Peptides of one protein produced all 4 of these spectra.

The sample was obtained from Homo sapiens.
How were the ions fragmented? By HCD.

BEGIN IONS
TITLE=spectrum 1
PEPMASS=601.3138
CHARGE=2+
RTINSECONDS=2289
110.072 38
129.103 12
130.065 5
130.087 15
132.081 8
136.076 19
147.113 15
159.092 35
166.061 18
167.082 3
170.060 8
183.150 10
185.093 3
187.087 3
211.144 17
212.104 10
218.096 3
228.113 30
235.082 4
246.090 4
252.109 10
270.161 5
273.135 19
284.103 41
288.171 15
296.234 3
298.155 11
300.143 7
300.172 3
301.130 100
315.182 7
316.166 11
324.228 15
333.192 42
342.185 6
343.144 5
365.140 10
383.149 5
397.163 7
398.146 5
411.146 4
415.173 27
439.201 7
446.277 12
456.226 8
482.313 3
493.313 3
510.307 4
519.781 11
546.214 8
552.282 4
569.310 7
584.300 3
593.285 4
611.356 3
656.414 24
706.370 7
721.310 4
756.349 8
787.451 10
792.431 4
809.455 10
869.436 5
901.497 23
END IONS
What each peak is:
ion	m/z
y1 +K	147.113
y2 +W	333.192
y3 +I	446.277
y5 +PL	656.414
y6 +M	787.451
y7 +N	901.497
y8^2 +H	519.781
b2 +YH	301.130
b3 +N	415.173
b4 +M	546.214
b6 +PL	756.349
b7 +I	869.436
y1-H2O	129.103
y1-NH3	130.087
y2-H2O	315.182
y2-NH3	316.166
b3-H2O	397.163
b3-NH3	398.146
a2	273.135
int PL-CO	183.150
int PL	211.144
int NM-CO	218.096
int NM	246.090
int HN	252.109
int IW	300.172
int PLI	324.228
int MPL	342.185
int NMP	343.144
int HNM	383.149
int NMPL	456.226
int PLIW	510.307
imm. H	110.072
imm. Y	136.076
imm. W	159.092
Shortlist: {"YHNMPLIWK": 0.99}

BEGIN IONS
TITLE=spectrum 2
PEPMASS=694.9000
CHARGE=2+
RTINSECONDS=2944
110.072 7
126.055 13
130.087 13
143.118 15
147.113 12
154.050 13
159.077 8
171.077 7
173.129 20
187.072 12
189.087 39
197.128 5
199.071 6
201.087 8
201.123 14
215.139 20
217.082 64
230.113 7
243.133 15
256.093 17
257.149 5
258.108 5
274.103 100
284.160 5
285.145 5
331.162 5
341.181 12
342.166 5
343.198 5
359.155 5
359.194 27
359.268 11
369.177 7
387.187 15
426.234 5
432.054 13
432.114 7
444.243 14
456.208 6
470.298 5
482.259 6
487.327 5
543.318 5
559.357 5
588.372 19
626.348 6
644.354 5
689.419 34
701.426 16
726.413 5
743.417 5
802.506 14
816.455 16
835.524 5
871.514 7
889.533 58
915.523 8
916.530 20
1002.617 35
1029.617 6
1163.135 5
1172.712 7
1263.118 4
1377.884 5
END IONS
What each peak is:
ion	m/z
y1 +K	147.113
y3 +LV	359.268
y4 +Q	487.327
y5 +T	588.372
y6 +T	689.419
y7 +L	802.506
y8 +S	889.533
y9 +L	1002.617
y11 +GL	1172.712
b2 +SE	217.082
b3 +G	274.103
b4 +L	387.187
y1-NH3	130.087
y4-NH3	470.298
y8-H2O	871.514
b2-H2O	199.071
b3-H2O	256.093
b4-H2O	369.177
b5-H2O	482.259
a2	189.087
a4	359.194
int EG-CO	159.077
int LS-CO	173.129
int EG	187.072
int LT-H2O	197.128
int LS	201.123
int LT	215.139
int TQ	230.113
int TTQ	331.162
int TQL	343.198
int LTTQ	444.243
Shortlist: {"SEGLLSLTTQLVK": 0.90}

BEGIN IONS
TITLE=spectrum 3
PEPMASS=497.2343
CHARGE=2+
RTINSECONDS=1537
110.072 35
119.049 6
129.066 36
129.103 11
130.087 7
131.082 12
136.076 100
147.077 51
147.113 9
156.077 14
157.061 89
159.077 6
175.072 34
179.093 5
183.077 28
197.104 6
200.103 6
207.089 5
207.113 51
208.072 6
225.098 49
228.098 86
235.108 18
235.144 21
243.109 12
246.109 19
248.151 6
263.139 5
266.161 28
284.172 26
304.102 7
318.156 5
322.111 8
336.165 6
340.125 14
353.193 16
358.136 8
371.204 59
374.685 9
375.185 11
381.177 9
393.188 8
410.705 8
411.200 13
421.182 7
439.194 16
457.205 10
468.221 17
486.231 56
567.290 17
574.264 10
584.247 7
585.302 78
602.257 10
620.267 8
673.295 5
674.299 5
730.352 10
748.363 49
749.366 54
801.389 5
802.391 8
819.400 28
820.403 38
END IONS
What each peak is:
ion	m/z
y1 +K	147.113
y2 +H	284.172
y3 +S	371.204
y4 +D	486.231
y5 +V	585.302
y6 +Y	748.363
y6^2	374.685
y7 +A	819.400
b2 +SS	175.072
b3 +A	246.109
y1-H2O	129.103
y1-NH3	130.087
y2-H2O	266.161
y3-H2O	353.193
y4-H2O	468.221
y4-NH3^2	235.108
y5-H2O	567.290
y6-H2O	730.352
y7-H2O	801.389
b2-H2O	157.061
b3-H2O	228.098
a2	147.077
int SA-CO	131.082
int SA	159.077
int SH-CO	197.104
int SH-H2O	207.089
int SH	225.098
int YV-CO	235.144
int YV	263.139
int DSH	340.125
int VDSH	439.194
imm. H	110.072
imm. Y	136.076
Shortlist: {"SSAYVDSHK": 0.99}

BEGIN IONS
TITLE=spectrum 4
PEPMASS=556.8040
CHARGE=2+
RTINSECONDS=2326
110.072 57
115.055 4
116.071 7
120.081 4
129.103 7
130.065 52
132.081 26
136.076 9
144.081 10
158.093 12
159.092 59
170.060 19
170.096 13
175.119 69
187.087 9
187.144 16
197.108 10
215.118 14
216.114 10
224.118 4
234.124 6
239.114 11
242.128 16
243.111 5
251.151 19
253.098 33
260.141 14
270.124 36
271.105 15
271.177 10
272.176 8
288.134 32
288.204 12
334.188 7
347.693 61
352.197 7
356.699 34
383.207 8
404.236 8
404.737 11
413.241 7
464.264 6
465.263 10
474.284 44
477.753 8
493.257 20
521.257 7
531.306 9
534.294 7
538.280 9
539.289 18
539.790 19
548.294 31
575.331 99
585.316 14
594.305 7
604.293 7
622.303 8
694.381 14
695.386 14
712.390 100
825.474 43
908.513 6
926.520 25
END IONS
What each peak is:
ion	m/z
y1 +R	175.119
y2 +I	288.204
y3 +W	474.284
y4 +T	575.331
y5 +H	712.390
y5^2	356.699
y6 +I	825.474
y6^2	413.241
y7 +T	926.520
b2 +WT	288.134
b4 +IH	538.280
y1-NH3	158.093
y2-NH3	271.177
y5-H2O	694.381
y5-H2O^2	347.693
y6-H2O^2	404.236
y7-H2O	908.513
b2-H2O	270.124
b3-H2O	383.207
a2	260.141
prec-NH3^2	548.294
int HT	239.114
int IH	251.151
int TIH-H2O	334.188
int TIH	352.197
imm. H	110.072
imm. W	159.092
Shortlist: {"WTIHTWIR": 0.99}

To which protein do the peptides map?
Small ribosomal subunit protein mS27 (MRPS27, Q92552).

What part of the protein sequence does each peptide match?
SSAYVDSHK (31-39), WTIHTWIR (107-114), YHNMPLIWK (244-252), SEGLLSLTTQLVK (349-361).

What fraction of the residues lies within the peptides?
A total of 39 of 414 residues (9%).